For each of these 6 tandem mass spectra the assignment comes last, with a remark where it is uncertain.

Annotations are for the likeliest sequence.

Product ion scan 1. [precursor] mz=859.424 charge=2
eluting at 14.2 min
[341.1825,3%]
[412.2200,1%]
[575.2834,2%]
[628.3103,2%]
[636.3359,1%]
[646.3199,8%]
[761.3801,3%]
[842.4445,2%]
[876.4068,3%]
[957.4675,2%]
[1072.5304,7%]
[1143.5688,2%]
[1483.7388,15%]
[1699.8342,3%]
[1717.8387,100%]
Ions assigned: 761.3801 is y(7), 876.4068 is y(8) +N(deam), 1072.5304 is y(10) +PV, 1143.5688 is y(11) +A, 636.3359 is y(12)²⁺ +K, 1483.7388 is y(14) +PD, 575.2834 is b(5), 646.3199 is b(6) +A, 842.4445 is b(8) +PV, 957.4675 is b(9) +N(deam), 628.3103 is b(6)-H2O, 1717.8387 is precursor, 341.1825 is internal PDK, 412.2200 is internal PDKA
Suggested sequence: SFPDKAPVN(deam)GAEQTQK, probability 0.90
Matched intensity: 98%
Bond coverage: 6 of 15
Protein match: Tight junction protein 1 (Tjp1, P39447)
Taxon: Mus musculus
Neutral mass: 1716.833 Da

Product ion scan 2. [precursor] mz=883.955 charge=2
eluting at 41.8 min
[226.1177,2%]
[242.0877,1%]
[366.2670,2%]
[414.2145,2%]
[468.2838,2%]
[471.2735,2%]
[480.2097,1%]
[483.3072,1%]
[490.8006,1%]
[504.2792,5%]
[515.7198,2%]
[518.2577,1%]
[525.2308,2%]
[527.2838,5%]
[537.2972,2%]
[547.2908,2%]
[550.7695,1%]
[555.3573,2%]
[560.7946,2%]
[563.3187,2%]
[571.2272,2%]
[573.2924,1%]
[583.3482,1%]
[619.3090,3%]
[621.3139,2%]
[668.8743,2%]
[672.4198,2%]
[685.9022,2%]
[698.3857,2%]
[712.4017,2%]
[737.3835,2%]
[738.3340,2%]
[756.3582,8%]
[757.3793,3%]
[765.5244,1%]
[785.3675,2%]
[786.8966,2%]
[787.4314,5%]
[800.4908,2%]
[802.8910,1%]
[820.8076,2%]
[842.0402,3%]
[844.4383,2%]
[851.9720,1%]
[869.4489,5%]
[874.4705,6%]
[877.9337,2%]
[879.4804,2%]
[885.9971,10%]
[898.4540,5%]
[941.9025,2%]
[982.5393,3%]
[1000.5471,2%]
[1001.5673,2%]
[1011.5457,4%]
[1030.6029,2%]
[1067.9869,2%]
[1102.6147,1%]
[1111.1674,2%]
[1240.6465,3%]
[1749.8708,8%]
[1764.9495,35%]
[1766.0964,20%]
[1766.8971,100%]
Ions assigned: -
Suggested sequence: none found
Neutral mass: 1765.895 Da

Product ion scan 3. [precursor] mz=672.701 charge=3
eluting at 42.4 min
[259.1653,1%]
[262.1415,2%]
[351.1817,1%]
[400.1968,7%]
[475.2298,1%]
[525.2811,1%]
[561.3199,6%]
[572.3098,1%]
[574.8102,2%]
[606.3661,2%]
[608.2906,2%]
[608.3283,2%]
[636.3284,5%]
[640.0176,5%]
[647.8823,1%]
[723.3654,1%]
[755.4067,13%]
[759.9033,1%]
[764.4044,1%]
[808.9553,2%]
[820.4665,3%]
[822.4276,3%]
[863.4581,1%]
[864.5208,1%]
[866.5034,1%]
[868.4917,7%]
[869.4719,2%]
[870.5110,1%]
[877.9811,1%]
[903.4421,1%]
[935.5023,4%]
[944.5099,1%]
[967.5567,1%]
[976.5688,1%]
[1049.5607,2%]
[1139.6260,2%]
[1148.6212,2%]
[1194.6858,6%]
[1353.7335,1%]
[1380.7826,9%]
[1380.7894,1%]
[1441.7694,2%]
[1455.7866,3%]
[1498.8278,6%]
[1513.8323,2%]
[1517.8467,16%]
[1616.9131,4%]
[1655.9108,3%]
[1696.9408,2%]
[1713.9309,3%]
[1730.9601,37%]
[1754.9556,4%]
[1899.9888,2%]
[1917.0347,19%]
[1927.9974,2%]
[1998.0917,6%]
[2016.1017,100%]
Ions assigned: 262.1415 is y(2) +DK, 561.3199 is y(5) +SLV, 755.4067 is y(6) +H(cam), 868.4917 is y(7) +L, 967.5567 is y(8) +V, 1194.6858 is y(10) +LN, 1380.7826 is y(12) +SV, 1517.8467 is y(13) +H, 1616.9131 is y(14) +V, 808.9553 is y(14)²⁺, 1730.9601 is y(15) +N, 1917.0347 is y(16) +W, 400.1968 is b(3) +VWN, 636.3284 is b(5) +VH, 723.3654 is b(6) +S, 822.4276 is b(7) +V, 935.5023 is b(8) +L, 1049.5607 is b(9) +N, 525.2811 is b(9)²⁺, 1148.6212 is b(10) +V, 574.8102 is b(10)²⁺, 1455.7866 is b(12) +LH(cam), 1655.9108 is b(14) +SL, 1754.9556 is b(15) +V, 877.9811 is b(15)²⁺, 1713.9309 is y(15)-NH3, 1899.9888 is y(16)-NH3, 869.4719 is b(15)-NH3²⁺, 608.3283 is a(5), 2016.1017 is precursor
Suggested sequence: VWNVHSVLNVLH(cam)SLVDK, probability 0.90
Matched intensity: 84%
Bond coverage: 14 of 16
Protein match: Eukaryotic translation initiation factor 3 subunit L (Eif3l, Q8QZY1)
Taxon: Mus musculus
Neutral mass: 2015.081 Da

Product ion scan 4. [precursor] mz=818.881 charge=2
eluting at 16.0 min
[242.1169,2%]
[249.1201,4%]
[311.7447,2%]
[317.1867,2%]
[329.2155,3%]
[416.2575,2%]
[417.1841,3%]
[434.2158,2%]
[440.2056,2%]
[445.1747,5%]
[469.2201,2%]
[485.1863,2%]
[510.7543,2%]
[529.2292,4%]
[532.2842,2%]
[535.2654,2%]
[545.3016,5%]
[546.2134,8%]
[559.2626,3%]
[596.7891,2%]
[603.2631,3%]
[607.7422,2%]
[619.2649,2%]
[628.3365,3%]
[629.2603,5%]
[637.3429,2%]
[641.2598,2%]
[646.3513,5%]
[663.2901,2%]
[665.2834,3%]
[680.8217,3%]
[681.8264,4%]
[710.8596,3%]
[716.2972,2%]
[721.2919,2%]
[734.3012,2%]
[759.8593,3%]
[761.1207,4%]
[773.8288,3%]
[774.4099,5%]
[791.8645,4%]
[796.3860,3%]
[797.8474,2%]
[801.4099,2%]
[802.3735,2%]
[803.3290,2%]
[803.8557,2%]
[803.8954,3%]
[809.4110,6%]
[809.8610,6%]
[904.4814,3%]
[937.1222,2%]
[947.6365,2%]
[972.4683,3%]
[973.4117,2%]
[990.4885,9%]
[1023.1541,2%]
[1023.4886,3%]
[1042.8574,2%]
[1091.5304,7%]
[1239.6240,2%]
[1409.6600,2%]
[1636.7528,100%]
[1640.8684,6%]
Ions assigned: 416.2575 is y(4), 545.3016 is y(5) +E, 646.3513 is y(6) +T, 774.4099 is y(7) +Q, 990.4885 is y(9) +SE, 1091.5304 is y(10) +T, 596.7891 is y(11)²⁺ +T, 445.1747 is b(4), 546.2134 is b(5) +T, 734.3012 is b(7) +TS, 628.3365 is y(6)-H2O, 972.4683 is y(9)-H2O, 680.8217 is y(13)-H2O²⁺, 629.2603 is b(6)-H2O, 716.2972 is b(7)-H2O, 809.8610 is precursor-H2O²⁺, 1636.7528 is precursor
Suggested sequence: (pyro)-EFGETTSEQTEVAAR, probability 0.65; else something unlisted, probability 0.35
Neutral mass: 1635.747 Da

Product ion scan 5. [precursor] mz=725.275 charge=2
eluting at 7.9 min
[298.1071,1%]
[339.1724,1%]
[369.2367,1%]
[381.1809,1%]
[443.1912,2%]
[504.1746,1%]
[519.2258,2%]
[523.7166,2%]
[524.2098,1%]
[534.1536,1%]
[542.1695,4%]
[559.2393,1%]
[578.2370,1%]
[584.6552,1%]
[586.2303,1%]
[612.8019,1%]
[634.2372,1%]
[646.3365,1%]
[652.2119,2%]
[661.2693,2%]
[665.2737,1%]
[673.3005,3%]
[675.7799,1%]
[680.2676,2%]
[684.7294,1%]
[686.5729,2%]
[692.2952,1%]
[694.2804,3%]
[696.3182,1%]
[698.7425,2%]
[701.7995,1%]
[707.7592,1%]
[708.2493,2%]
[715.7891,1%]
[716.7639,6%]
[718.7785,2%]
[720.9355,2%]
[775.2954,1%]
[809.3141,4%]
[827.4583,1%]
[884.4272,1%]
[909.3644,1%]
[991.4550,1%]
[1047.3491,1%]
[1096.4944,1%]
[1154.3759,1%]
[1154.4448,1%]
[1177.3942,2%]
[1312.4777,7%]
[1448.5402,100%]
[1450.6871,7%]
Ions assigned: 694.2804 is y(5), 809.3141 is y(6) +N(deam), 1312.4777 is y(10), 542.1695 is b(4), 716.7639 is precursor-NH3²⁺
Suggested sequence: HC(cam)EDVN(deam)EC(cam)ETR, probability 0.60; else something unlisted, probability 0.40
Neutral mass: 1448.535 Da

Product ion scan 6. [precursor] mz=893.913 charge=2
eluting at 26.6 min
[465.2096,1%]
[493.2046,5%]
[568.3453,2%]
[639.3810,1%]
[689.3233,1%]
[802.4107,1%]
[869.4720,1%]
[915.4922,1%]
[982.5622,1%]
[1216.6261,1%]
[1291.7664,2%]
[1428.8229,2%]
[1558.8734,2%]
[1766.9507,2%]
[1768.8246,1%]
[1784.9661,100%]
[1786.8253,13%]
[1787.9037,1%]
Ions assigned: -
Suggested sequence: unknown
Neutral mass: 1785.811 Da

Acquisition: Sample organism: Mus musculus. The sample: material: bone marrow myeloma cells; treatment: immunoprecipitation with anti-YBX1 antibody; extract: YBX1 immunoprecipitate, in-gel trypsin digest. The proteins underwent trypsin digestion. Tandem mass spectra were obtained on Q Exactive HF by means of CID fragmentation.